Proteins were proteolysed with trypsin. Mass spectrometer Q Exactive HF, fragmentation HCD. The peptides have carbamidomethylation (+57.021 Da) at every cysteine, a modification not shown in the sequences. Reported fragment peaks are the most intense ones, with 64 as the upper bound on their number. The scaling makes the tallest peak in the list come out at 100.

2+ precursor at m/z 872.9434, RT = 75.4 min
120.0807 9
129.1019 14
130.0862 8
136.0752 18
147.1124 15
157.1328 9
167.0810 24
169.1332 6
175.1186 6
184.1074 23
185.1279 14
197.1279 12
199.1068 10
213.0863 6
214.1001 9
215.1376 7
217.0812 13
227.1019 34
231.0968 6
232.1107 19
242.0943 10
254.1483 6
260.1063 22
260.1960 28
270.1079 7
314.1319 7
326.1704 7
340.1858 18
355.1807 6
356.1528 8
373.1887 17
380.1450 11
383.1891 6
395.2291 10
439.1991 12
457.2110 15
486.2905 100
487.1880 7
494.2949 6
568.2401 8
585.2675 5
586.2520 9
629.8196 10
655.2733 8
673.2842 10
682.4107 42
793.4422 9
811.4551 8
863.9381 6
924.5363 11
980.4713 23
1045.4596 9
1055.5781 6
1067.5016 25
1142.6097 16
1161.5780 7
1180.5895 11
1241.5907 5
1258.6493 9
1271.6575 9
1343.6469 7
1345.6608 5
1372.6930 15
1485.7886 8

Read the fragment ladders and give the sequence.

Charge 2+ and m/z 872.9434 put the neutral mass of the precursor at 1743.872 Da.

y ions: C-terminus first, starting mass water plus a proton (19.018):
y1 147.1124: +128.0946 = K
y2 260.1960: +113.0836 = L/I
y4 486.2905: +226.0945 = a mass that would fit E + P
y6 682.4107: +196.1202 = a mass that would fit P + V
y7 811.4551: +129.0444 = E
y8 924.5363: +113.0812 = L/I
y9 1055.5781: +131.0418 = M
y10 1142.6097: +87.0316 = S
y11 1271.6575: +129.0478 = E
y12 1372.6930: +101.0355 = T
y13 1485.7886: +113.0956 = L/I
Intact peptide (MH+) less the final y ion: 259.09 = a mass that would fit C(+57.02) + V, or M + Q

The b-ion series, read from the N-terminus, with a start of 1.007 (one proton):
b2 260.1063: +259.0990 = a mass that would fit C(+57.02) + V, or M + Q
b3 373.1887: +113.0824 = L/I

What the steps support is [259.0990 Da]LTESMLE[196.1202 Da][226.0945 Da]LK; they leave the rest open. I and L are not distinguished.

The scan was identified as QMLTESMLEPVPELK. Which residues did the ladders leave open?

QM accounts for the 259.0990 gap (calc. 259.099).
PV accounts for the 196.1202 gap (calc. 196.121).
PE accounts for the 226.0945 gap (calc. 226.095).
Whole peptide: calculated 1743.879 Da, measured 1743.872.

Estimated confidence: 99%
Ions assigned: 147.1124 (y1) | 260.1960 (y2) | 486.2905 (y4) | 682.4107 (y6) | 811.4551 (y7) | 924.5363 (y8) | 1055.5781 (y9) | 1142.6097 (y10) | 1271.6575 (y11) | 1372.6930 (y12) | 1485.7886 (y13) | 260.1063 (b2) | 373.1887 (b3) | 129.1019 (y1-18) | 130.0862 (y1-17) | 793.4422 (y7-18) | 242.0943 (b2-18) | 355.1807 (b3-18) | 457.2110 (b4-17) | 585.2675 (b5-18) | 586.2520 (b5-17) | 673.2842 (b6-17) | 1045.4596 (b9-18) | 1241.5907 (b11-18) | 232.1107 (a2) | 863.9381 (prec-18^2+) | 169.1332 (int. PV-28) | 197.1279 (int. PV) | 199.1068 (int. EP-28) | 213.0863 (int. TE-18) | 215.1376 (int. LT) | 217.0812 (int. ES) | 227.1019 (int. EP) | 231.0968 (int. TE) | 326.1704 (int. EPV) | 340.1858 (int. LEP)